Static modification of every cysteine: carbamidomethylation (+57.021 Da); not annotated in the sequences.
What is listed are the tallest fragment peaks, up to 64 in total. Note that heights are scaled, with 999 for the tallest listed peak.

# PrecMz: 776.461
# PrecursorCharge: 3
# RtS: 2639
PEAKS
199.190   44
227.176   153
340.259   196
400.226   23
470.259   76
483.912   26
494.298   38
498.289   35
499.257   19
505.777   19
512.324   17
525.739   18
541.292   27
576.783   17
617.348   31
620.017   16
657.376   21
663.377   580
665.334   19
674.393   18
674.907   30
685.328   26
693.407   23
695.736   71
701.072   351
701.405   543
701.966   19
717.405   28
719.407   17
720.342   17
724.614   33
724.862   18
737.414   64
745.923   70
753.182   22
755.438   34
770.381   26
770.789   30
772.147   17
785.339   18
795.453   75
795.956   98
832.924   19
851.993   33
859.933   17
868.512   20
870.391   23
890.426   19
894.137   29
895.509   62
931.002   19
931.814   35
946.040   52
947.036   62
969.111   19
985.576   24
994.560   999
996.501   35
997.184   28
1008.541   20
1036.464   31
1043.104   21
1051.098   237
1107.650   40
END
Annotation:
- 227.176: b2
- 340.259: b3
- 470.259: y4
- 498.289: int. PTSIV
- 541.292: y5
- 617.348: y11^2
- 663.377: y19^3
- 693.407: int. PKPAWL
- 701.072: y20^3
- 701.405: y20^3 isotope
- 717.405: y13^2
- 737.414: y14-17^2
- 745.923: y14^2
- 770.789: prec-17^3
- 795.453: y15^2
- 795.956: y15^2 isotope
- 851.993: y16^2
- 895.509: y17^2
- 946.040: y18^2
- 994.560: y19^2
- 1008.541: y9
- 1051.098: y20^2
- 1107.650: y21^2
Potential peptides:
1) LLLPTSIVGSLPKPAWLAPPEK - 99%
Share of listed intensity explained: 79%
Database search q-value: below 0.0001

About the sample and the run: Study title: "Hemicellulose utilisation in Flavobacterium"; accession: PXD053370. Sampled organism(s): Flavobacterium sp. F52. Sample conditions: strain: DSM2064 (UW101); material: whole cells; medium: minimal A medium with glucose. Proteins were proteolysed with trypsin. The measurements were made on Orbitrap Fusion.